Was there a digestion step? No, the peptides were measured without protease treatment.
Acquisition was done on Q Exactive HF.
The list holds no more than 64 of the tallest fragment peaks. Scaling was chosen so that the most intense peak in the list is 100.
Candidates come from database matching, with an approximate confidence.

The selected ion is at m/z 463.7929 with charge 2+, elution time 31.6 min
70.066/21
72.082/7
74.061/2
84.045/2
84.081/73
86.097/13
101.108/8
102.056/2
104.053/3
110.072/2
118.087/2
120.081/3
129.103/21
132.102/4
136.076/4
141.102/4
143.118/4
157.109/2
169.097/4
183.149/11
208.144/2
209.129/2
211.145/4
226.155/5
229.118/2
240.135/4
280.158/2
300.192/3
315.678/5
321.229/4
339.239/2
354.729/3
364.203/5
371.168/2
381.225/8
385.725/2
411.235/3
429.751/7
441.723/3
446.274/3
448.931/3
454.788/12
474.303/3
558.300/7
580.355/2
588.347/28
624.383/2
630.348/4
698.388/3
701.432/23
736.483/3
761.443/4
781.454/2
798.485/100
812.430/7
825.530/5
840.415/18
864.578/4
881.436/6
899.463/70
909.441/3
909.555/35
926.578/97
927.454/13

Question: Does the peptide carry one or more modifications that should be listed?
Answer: None to report.

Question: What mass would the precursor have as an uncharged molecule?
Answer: 925.571 Da; that is (m/z − 1.00728) times 2.

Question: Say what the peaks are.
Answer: 474.30 [y4], 588.35 [y5], 701.43 [y6], 798.49 [y7], 226.16 [b2], 339.24 [b3], 354.73 [b6²⁺], 102.06 [y1-H2O], 781.45 [y7-NH3], 208.14 [b2-H2O], 209.13 [b2-NH3], 321.23 [b3-H2O], 101.11 [a1], 454.79 [p-H2O²⁺], 926.58 [p], 580.36 [PINVR internal], 70.07 [P immonium], 72.08 [V immonium], 74.06 [T immonium], 84.08 [K-NH3 immonium], 86.10 [L/I immonium]

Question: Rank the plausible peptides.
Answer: KPINVRVT [99%]

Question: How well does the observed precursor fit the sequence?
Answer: The error is +0.4 ppm, given a calculated m/z of 463.7927.